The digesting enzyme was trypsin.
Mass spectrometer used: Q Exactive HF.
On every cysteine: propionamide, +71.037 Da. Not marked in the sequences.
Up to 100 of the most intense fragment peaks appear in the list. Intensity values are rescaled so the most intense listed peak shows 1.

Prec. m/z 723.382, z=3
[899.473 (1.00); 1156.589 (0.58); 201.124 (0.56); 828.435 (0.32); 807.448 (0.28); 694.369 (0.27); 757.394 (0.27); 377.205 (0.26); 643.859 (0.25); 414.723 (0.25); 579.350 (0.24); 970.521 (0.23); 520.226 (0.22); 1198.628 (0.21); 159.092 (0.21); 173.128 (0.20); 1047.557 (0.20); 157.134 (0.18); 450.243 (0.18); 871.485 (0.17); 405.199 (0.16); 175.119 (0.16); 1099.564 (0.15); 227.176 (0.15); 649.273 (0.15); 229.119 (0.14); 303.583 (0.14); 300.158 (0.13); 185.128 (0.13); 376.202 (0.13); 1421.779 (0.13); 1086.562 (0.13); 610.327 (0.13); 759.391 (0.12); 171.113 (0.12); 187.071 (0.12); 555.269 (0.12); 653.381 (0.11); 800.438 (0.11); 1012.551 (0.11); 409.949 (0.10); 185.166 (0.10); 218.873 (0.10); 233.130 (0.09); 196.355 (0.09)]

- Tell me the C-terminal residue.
  K, lysine.

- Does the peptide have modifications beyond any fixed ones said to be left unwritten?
  None.

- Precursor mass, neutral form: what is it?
  2167.124 Da, where the mass equals 3 times (m/z − 1.00728).

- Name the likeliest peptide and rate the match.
  NRPLEFAAIGEYLDTFALK
Probability correct: 0.99
Alternative assignments: nothing close

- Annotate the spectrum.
  157.13 [internal AI-CO] | 171.11 [internal IG] | 185.13 [internal AI] | 187.07 [internal GE] | 201.12 [internal LD-CO] | 229.12 [internal LD] | 414.72 [b7++] | 450.24 [b8++] | 579.35 [y5] | 610.33 [b5] | 694.37 [y6] | 757.39 [b6] | 800.44 [a7] | 807.45 [y7] | 828.44 [b7] | 899.47 [b8] | 970.52 [y8] | 1012.55 [b9] | 1099.56 [y9] | 1156.59 [y10] | 1198.63 [b11]